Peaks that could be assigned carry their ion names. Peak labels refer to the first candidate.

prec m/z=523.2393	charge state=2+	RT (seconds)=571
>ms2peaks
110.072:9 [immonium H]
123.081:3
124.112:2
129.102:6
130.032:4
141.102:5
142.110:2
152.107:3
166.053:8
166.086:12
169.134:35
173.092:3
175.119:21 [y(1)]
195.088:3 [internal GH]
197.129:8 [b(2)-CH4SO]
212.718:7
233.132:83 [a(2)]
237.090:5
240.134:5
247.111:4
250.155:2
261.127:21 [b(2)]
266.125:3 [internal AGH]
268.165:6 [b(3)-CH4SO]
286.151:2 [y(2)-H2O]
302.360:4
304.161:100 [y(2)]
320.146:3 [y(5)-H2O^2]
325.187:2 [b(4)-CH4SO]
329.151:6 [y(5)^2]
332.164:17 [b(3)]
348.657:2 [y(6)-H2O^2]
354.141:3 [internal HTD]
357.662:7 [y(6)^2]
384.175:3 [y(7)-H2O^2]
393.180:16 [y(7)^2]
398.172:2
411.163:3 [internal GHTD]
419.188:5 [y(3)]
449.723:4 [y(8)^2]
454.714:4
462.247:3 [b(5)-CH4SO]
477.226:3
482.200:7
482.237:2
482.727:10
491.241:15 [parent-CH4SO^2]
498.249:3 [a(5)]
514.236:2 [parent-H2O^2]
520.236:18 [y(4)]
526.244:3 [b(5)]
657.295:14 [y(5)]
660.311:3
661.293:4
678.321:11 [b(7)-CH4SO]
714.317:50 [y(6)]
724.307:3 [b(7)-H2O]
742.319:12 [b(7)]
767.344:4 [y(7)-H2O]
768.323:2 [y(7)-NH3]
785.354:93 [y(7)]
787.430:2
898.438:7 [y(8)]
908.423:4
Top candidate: M(ox)IAGHTDER (0.99)
Modifications: oxidation on M1; Formula: C41H68N14O16S; Theoretical neutral mass: 1044.4658 Da; Error: -1.7 ppm; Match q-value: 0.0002; Protein: Peptidoglycan-associated lipoprotein (pal, P26493); Order not fixed by the main ion series: none

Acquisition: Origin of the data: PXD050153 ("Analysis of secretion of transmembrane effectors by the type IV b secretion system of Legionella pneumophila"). Organism of origin: Legionella pneumophila. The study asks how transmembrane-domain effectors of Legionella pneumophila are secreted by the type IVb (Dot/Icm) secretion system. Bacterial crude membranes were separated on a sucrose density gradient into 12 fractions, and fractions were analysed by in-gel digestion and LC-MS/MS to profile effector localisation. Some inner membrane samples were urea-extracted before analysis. Proteolysis was carried out with trypsin. How were the spectra acquired? On Q Exactive, using HCD.